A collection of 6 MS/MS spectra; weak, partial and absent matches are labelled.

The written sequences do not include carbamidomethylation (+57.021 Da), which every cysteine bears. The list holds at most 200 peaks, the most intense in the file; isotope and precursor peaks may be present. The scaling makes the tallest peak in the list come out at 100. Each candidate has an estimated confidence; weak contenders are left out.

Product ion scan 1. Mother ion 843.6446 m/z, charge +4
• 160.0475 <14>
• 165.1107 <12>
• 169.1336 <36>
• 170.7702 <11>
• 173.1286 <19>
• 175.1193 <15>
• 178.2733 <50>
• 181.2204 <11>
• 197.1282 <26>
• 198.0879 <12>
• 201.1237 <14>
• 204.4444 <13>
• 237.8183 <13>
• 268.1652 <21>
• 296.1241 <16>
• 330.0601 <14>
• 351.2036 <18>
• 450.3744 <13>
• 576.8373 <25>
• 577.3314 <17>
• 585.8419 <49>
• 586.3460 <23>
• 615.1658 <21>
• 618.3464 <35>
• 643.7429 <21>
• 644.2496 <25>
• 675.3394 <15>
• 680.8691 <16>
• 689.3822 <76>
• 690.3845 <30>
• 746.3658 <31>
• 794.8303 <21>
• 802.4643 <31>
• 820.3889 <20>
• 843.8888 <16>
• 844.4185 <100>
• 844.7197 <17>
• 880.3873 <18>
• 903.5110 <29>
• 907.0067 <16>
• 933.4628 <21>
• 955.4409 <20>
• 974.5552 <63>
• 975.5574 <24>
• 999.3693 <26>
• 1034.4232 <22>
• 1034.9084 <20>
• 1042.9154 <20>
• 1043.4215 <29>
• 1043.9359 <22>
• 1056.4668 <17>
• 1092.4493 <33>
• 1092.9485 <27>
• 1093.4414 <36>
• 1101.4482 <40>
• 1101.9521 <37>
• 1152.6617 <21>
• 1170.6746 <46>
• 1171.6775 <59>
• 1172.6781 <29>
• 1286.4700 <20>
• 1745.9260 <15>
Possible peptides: no confident match

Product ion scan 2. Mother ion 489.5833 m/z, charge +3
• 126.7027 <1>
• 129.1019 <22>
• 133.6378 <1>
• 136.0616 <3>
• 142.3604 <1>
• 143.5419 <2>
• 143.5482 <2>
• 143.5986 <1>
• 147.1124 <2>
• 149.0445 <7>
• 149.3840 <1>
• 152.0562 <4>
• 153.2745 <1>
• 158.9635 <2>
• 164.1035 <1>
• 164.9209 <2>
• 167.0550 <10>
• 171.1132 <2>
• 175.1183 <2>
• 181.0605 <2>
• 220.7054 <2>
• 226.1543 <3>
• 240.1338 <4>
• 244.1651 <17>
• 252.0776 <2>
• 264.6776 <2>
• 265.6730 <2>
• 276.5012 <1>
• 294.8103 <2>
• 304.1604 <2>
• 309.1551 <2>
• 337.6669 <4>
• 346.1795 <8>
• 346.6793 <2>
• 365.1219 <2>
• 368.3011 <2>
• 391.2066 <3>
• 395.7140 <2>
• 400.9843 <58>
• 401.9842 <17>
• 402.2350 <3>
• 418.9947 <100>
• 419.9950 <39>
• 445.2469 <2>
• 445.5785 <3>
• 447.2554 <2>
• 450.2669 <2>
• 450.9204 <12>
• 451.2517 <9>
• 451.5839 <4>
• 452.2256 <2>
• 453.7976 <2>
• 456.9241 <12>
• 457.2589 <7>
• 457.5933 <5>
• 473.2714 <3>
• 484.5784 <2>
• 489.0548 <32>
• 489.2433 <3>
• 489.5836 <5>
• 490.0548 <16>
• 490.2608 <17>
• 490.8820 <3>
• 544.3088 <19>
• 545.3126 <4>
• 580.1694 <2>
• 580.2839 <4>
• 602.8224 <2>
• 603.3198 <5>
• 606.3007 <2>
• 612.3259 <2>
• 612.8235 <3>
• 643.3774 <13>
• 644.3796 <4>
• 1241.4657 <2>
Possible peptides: {"KQGSS[Phospho]QKVAASAPK": "toss-up", "KQGS[Phospho]SQKVAASAPK": "toss-up"}
The doubt is over which residue is modified.
Fragment matches (top candidate): 129.1019 = y1-H2O, 147.1124 = y1, 226.1543 = y2-H2O, 240.1338 = b2-NH3, 244.1651 = y2, 402.2350 = y4, 450.2669 = y9^2, 456.9241 = p-H3PO4^3, 457.2589 = p-H3PO4^3 iso1, 457.5933 = p-H3PO4^3 iso2, 473.2714 = y5, 489.5836 = p^3, 544.3088 = y6, 545.3126 = y6 iso1, 643.3774 = y7, 644.3796 = y7 iso1

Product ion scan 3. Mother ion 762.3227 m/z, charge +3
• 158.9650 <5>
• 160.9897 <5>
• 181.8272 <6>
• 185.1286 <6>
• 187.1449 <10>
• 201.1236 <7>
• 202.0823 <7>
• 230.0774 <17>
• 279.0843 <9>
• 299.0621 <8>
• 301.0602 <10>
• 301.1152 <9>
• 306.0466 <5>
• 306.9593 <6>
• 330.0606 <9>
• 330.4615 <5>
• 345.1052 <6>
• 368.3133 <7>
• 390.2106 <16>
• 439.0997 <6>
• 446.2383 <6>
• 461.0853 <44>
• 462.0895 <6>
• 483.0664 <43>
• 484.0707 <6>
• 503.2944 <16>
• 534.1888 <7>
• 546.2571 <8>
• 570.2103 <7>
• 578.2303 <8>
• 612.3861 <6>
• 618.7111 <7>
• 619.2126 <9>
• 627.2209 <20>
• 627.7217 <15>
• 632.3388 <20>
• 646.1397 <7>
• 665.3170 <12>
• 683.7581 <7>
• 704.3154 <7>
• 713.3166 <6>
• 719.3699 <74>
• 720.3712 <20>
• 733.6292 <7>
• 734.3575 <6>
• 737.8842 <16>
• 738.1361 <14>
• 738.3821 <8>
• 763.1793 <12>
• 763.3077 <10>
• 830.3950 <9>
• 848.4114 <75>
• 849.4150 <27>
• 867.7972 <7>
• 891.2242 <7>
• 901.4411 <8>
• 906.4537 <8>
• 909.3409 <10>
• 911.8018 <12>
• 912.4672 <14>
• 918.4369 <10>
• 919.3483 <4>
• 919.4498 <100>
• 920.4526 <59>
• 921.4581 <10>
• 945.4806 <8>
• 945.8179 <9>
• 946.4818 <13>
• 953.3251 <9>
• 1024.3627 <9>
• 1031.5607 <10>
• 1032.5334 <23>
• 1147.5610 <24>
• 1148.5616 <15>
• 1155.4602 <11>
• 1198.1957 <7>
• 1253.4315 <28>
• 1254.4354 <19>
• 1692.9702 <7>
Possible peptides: {"NDDSKS[Phospho]PENADIAESEINTR": "very likely", "NDDS[Phospho]KSPENADIAESEINTR": "long shot"}
The doubt is over which residue is modified.
Elemental formula: C87H142N27O43P; Monoisotopic mass: 2283.9492 Da; Error: -1.3 ppm; Backbone bonds with an ion: 12 of 19
Fragment matches (top candidate): 185.1286 = int IA, 202.0823 = a2, 230.0774 = b2, 301.1152 = int NAD, 345.1052 = b3, 390.2106 = y3, 503.2944 = y4, 534.1888 = b9^2, 578.2303 = b11-H3PO4^2, 618.7111 = b11-NH3^2, 619.2126 = b11-NH3^2 iso1, 627.2209 = b11^2, 627.7217 = b11^2 iso1, 632.3388 = y5, 683.7581 = b12^2, 719.3699 = y6, 720.3712 = y6 iso1, 830.3950 = y7-H2O, 848.4114 = y7, 849.4150 = y7 iso1, 901.4411 = y8-H2O, 919.4498 = y8, 920.4526 = y8 iso1, 921.4581 = y8 iso2, 953.3251 = b8, 1032.5334 = y9, 1147.5610 = y10, 1148.5616 = y10 iso1, 1155.4602 = b11-H3PO4, 1253.4315 = b11, 1254.4354 = b11 iso1

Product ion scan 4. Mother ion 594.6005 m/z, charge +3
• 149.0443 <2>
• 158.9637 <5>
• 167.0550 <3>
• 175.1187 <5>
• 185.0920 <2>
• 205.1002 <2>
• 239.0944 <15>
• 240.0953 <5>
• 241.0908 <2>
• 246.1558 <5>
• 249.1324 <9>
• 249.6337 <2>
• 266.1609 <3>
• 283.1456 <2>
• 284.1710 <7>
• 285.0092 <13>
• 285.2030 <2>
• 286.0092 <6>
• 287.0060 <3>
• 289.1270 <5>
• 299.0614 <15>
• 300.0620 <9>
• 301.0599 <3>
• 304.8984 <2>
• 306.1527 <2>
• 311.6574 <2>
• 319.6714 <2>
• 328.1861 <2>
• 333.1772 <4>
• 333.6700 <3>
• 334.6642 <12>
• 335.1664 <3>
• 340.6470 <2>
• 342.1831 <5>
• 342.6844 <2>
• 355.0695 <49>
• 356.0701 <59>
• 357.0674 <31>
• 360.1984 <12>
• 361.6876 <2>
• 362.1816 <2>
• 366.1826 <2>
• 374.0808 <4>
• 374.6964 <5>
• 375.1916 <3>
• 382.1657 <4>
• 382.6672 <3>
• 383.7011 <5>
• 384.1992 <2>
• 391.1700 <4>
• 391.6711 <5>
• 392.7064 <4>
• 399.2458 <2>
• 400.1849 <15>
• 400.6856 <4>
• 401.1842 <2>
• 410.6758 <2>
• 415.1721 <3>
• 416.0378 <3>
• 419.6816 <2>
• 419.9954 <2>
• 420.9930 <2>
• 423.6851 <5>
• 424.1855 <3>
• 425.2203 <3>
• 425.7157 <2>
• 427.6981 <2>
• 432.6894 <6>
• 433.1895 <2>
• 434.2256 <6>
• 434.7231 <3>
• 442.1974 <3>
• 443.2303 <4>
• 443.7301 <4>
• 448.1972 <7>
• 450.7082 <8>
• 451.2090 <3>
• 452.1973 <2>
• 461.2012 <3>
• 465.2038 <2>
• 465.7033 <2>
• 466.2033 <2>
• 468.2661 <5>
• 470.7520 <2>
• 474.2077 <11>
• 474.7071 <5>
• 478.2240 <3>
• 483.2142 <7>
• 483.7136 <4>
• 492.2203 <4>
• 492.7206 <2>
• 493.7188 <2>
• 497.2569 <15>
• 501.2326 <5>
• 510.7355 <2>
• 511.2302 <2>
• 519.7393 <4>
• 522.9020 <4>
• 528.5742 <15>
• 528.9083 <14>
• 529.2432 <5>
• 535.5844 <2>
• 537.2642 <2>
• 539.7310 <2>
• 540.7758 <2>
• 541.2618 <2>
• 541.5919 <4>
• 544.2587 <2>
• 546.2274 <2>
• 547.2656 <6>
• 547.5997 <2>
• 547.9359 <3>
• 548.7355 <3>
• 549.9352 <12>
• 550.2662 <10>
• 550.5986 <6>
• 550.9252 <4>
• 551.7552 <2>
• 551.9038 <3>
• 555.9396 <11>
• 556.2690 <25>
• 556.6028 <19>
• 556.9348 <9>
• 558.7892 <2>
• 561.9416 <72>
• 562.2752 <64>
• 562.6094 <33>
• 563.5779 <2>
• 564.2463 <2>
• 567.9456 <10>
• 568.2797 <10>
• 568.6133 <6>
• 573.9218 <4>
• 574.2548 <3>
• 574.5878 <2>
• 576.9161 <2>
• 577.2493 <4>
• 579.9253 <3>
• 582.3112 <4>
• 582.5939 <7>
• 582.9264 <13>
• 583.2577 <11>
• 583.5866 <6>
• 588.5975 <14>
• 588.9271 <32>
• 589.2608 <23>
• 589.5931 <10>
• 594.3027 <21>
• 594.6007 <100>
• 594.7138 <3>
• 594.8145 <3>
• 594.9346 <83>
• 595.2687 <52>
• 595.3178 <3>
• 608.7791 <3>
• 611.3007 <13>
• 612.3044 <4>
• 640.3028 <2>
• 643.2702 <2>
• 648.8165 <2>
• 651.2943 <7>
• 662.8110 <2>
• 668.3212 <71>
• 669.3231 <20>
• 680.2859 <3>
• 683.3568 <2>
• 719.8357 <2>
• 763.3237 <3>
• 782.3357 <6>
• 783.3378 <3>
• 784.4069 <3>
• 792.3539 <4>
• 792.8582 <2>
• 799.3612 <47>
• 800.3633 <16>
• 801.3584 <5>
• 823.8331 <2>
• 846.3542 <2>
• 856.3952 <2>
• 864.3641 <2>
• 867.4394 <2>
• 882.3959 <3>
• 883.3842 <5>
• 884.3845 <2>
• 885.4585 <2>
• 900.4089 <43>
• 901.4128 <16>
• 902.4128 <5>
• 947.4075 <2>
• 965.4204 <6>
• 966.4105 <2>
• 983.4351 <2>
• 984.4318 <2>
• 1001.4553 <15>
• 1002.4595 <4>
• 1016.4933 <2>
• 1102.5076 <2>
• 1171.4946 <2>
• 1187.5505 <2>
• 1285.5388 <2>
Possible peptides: {"KRNS[Phospho]NTTTMGNHNAR": "near certain"}
Elemental formula: C65H113N28O27PS; Monoisotopic mass: 1780.7788 Da; Error: +0.5 ppm; Backbone bonds with an ion: 14 of 14
Fragment matches: 175.1187 = y1, 246.1558 = y2, 249.1324 = y4^2, 249.6337 = y4^2 iso1, 285.2030 = b2, 306.1527 = y5^2, 334.6642 = y6^2, 335.1664 = y6^2 iso1, 340.6470 = b5^2, 342.1831 = b6-H3PO4^2, 342.6844 = b6-H3PO4^2 iso1, 360.1984 = y3, 382.1657 = b6-H2O^2, 382.6672 = b6-H2O^2 iso1, 391.1700 = b6^2, 391.6711 = y7-NH3^2, 392.7064 = b7-H3PO4^2, 399.2458 = b3, 400.1849 = y7^2, 400.6856 = y7^2 iso1, 401.1842 = y7^2 iso2, 432.6894 = b7-H2O^2, 433.1895 = b7-H2O^2 iso1, 442.1974 = y8-NH3^2, 443.2303 = b8-H3PO4^2, 443.7301 = b8-H3PO4^2 iso1, 450.7082 = y8^2, 451.2090 = y8^2 iso1, 468.2661 = b4-H3PO4, 483.2142 = b8-H2O^2, 483.7136 = b8-H2O^2 iso1, 492.2203 = b8^2, 492.7206 = b8^2 iso1, 497.2569 = y4, 501.2326 = y9^2, 537.2642 = b10-H3PO4^2, 548.7355 = b9-H2O^2, 551.7552 = y10^2, 551.9038 = y14^3, 561.9416 = p-H3PO4^3, 562.2752 = p-H3PO4^3 iso1, 562.6094 = p-H3PO4^3 iso2, 577.2493 = b10-H2O^2, 582.3112 = b5-H3PO4, 588.5975 = p-H2O^3, 588.9271 = p-NH3^3, 589.2608 = p-NH3^3 iso1, 589.5931 = p-NH3^3 iso2, 594.6007 = p^3, 594.9346 = p^3 iso1, 595.2687 = p^3 iso2, 608.7791 = y11^2, 611.3007 = y5, 612.3044 = y5 iso1, 643.2702 = b11^2, 651.2943 = y6-NH3, 662.8110 = b12-H3PO4^2, 668.3212 = y6, 669.3231 = y6 iso1, 680.2859 = b5, 683.3568 = b6-H3PO4, 719.8357 = b13-H3PO4^2, 763.3237 = b6-H2O, 782.3357 = y7-NH3, 783.3378 = y7-NH3 iso1, 784.4069 = b7-H3PO4, 799.3612 = y7, 800.3633 = y7 iso1, 801.3584 = y7 iso2, 864.3641 = b7-H2O, 883.3842 = y8-NH3, 884.3845 = y8-NH3 iso1, 885.4585 = b8-H3PO4, 900.4089 = y8, 901.4128 = y8 iso1, 902.4128 = y8 iso2, 965.4204 = b8-H2O, 966.4105 = b8-NH3, 983.4351 = b8, 984.4318 = y9-NH3, 1001.4553 = y9, 1002.4595 = y9 iso1, 1016.4933 = b9-H3PO4, 1102.5076 = y10, 1171.4946 = b10, 1187.5505 = b11-H3PO4, 1285.5388 = b11

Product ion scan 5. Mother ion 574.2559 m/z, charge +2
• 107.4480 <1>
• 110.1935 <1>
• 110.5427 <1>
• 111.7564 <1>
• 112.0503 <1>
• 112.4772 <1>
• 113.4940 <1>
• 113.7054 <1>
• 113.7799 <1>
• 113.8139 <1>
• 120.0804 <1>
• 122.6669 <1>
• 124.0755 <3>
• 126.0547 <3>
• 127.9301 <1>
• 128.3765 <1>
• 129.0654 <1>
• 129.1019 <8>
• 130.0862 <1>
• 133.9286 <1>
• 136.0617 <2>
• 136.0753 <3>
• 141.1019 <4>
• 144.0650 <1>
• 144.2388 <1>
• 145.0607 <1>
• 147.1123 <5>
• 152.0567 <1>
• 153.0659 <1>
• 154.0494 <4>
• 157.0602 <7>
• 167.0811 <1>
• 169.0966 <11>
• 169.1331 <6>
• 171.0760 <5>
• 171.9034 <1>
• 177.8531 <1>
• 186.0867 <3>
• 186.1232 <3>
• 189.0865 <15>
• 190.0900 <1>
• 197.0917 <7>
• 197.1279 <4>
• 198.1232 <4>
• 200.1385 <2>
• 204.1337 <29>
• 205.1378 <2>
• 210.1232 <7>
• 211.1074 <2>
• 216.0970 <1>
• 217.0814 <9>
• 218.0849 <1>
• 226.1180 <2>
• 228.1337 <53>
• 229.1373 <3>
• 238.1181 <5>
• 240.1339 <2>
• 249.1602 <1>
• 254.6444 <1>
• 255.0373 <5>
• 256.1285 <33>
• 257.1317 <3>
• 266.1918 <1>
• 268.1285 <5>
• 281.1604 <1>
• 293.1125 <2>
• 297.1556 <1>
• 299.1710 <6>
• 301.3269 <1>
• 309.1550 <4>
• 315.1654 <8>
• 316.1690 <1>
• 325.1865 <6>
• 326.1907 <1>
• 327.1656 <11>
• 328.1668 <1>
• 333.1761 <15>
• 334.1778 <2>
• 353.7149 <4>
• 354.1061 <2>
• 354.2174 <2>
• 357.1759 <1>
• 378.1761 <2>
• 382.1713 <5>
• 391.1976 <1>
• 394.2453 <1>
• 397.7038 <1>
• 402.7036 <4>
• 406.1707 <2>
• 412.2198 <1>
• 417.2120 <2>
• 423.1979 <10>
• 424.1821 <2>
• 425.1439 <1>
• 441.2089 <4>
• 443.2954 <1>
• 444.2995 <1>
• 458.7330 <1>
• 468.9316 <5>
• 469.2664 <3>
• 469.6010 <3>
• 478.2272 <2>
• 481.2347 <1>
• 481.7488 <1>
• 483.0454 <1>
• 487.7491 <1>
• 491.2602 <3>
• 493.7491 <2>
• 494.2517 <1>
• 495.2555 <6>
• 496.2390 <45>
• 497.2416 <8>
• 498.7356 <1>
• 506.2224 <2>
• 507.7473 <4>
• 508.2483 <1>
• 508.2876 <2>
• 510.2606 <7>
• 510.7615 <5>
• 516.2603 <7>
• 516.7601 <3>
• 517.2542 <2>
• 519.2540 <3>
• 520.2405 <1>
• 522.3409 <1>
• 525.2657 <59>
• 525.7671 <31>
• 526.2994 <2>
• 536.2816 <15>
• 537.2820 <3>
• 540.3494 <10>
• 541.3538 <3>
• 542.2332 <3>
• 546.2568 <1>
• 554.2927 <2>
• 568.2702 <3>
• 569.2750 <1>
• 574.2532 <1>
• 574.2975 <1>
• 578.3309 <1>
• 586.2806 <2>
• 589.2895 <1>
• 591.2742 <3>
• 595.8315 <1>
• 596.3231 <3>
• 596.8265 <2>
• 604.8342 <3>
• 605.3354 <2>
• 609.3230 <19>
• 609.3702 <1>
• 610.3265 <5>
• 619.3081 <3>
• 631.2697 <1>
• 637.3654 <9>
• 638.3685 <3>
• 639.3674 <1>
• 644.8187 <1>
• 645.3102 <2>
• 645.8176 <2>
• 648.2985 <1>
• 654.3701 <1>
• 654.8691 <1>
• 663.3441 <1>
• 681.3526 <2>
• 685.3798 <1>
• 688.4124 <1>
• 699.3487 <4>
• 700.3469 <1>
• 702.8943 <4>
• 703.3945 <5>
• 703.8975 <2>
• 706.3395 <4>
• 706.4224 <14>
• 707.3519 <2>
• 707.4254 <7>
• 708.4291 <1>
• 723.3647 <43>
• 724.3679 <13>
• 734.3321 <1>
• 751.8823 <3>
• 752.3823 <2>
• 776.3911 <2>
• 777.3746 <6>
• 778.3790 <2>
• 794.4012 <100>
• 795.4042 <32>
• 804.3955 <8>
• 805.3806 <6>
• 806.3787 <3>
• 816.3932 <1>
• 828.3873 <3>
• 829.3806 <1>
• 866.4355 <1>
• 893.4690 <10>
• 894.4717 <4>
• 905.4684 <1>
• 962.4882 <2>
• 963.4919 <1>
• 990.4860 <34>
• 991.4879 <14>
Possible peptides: {"SS[Phospho]VANIYEGK": "likely", "S[Phospho]SVANIYEGK": "long shot"}
The doubt is over which residue is modified.
Fragment matches (top candidate): 129.1019 = y1-H2O, 130.0862 = y1-NH3, 136.0753 = Y immonium, 147.1123 = y1, 157.0602 = b2-H3PO4, 186.0867 = int AN, 186.1232 = y2-H2O, 200.1385 = int NI-CO, 204.1337 = y2, 205.1378 = y2 iso1, 228.1337 = int NI, 229.1373 = int NI iso1, 255.0373 = b2, 256.1285 = b3-H3PO4, 257.1317 = b3-H3PO4 iso1, 293.1125 = int YE, 299.1710 = int ANI, 315.1654 = y3-H2O, 316.1690 = y3-H2O iso1, 327.1656 = b4-H3PO4, 328.1668 = b4-H3PO4 iso1, 333.1761 = y3, 334.1778 = y3 iso1, 354.1061 = b3, 391.1976 = int NIY, 397.7038 = y7^2, 425.1439 = b4, 441.2089 = b5-H3PO4, 478.2272 = y4-H2O, 481.7488 = y9-H3PO4^2, 496.2390 = y4, 497.2416 = y4 iso1, 520.2405 = int NIYE, 525.2657 = p-H3PO4^2, 525.7671 = p-H3PO4^2 iso1, 554.2927 = b6-H3PO4, 574.2532 = p^2, 609.3230 = y5, 610.3265 = y5 iso1, 706.3395 = y6-NH3, 707.3519 = y6-NH3 iso1, 723.3647 = y6, 724.3679 = y6 iso1, 776.3911 = y7-H2O, 777.3746 = y7-NH3, 778.3790 = y7-NH3 iso1, 794.4012 = y7, 795.4042 = y7 iso1, 893.4690 = y8, 894.4717 = y8 iso1, 962.4882 = y9-H3PO4, 963.4919 = y9-H3PO4 iso1

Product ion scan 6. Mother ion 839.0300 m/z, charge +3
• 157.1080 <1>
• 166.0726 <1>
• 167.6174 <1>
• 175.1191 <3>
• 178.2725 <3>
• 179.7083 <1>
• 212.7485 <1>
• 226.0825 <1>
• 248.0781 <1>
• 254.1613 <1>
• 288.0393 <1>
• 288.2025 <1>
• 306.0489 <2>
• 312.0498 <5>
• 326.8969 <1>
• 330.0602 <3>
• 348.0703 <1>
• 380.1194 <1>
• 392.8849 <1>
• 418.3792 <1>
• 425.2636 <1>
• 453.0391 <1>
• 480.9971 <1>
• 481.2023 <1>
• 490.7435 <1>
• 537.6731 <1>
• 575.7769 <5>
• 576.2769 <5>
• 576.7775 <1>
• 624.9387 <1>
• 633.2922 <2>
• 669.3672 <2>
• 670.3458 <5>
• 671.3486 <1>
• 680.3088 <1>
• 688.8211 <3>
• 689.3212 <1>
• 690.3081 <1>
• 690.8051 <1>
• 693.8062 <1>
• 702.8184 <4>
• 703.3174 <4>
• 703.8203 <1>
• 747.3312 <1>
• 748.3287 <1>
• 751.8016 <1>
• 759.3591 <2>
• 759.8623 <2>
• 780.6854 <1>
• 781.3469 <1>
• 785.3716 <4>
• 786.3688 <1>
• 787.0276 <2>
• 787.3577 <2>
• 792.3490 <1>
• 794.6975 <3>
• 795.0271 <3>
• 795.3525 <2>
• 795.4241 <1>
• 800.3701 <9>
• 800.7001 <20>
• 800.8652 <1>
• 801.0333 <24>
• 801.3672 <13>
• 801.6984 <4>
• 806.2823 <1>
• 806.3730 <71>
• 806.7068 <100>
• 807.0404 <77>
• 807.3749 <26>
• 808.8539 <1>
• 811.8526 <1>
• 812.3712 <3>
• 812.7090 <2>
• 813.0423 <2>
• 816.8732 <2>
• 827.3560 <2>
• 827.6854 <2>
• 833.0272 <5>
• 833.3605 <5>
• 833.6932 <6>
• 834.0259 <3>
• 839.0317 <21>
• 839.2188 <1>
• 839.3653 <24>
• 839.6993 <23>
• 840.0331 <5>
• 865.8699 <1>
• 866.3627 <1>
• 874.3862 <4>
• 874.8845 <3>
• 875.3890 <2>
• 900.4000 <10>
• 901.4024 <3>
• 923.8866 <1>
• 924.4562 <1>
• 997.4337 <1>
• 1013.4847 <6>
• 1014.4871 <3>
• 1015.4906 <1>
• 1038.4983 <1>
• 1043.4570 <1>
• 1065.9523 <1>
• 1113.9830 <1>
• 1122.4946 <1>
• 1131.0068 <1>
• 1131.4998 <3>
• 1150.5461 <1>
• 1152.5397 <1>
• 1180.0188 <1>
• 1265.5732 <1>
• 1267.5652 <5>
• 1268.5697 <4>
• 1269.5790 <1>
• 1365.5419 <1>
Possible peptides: {"RPVASSAGS[Phospho]ENNDHLDDMNHLR": "very likely", "RPVASS[Phospho]AGSENNDHLDDMNHLR": "long shot"}
The doubt is over which residue is modified.
Elemental formula: C97H156N35O40PS; Monoisotopic mass: 2514.0707 Da; Error: -1.0 ppm; Backbone bonds with an ion: 14 of 21
Fragment matches (top candidate): 157.1080 = y1-H2O, 175.1191 = y1, 254.1613 = b2, 288.2025 = y2, 425.2636 = y3, 481.2023 = int DHLD, 575.7769 = y9^2, 576.2769 = y9^2 iso1, 576.7775 = y9^2 iso2, 633.2922 = y10^2, 669.3672 = b7, 670.3458 = y5, 671.3486 = y5 iso1, 690.3081 = y11^2, 690.8051 = y11^2 iso1, 702.8184 = b14-H3PO4^2, 703.3174 = b14-H3PO4^2 iso1, 703.8203 = b14-H3PO4^2 iso2, 747.3312 = y12^2, 751.8016 = b14^2, 759.3591 = b15-H3PO4^2, 759.8623 = b15-H3PO4^2 iso1, 785.3716 = y6, 786.3688 = y6 iso1, 795.4241 = b9-H3PO4, 806.3730 = p-H3PO4^3, 806.7068 = p-H3PO4^3 iso1, 807.0404 = p-H3PO4^3 iso2, 807.3749 = p-H3PO4^3 iso3, 811.8526 = y13^2, 816.8732 = b16-H3PO4^2, 833.0272 = p-H2O^3, 833.3605 = p-H2O^3 iso1, 833.6932 = p-H2O^3 iso2, 834.0259 = p-H2O^3 iso3, 839.0317 = p^3, 839.3653 = p^3 iso1, 839.6993 = p^3 iso2, 840.0331 = p^3 iso3, 865.8699 = b16^2, 866.3627 = b16^2 iso1, 874.3862 = b17-H3PO4^2, 874.8845 = b17-H3PO4^2 iso1, 875.3890 = b17-H3PO4^2 iso2, 900.4000 = y7, 901.4024 = y7 iso1, 924.4562 = b10-H3PO4, 997.4337 = y18-H3PO4^2, 1013.4847 = y8, 1014.4871 = y8 iso1, 1015.4906 = y8 iso2, 1038.4983 = b11-H3PO4, 1131.0068 = y21-H3PO4^2, 1131.4998 = y21-H3PO4^2 iso1, 1150.5461 = y9, 1152.5397 = b12-H3PO4, 1265.5732 = y10, 1267.5652 = b13-H3PO4, 1268.5697 = b13-H3PO4 iso1, 1269.5790 = b13-H3PO4 iso2, 1365.5419 = b13

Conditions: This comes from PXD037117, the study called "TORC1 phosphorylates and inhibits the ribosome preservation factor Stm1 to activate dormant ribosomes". The study's record names Saccharomyces cerevisiae and Homo sapiens. MS used: Orbitrap Fusion Lumos.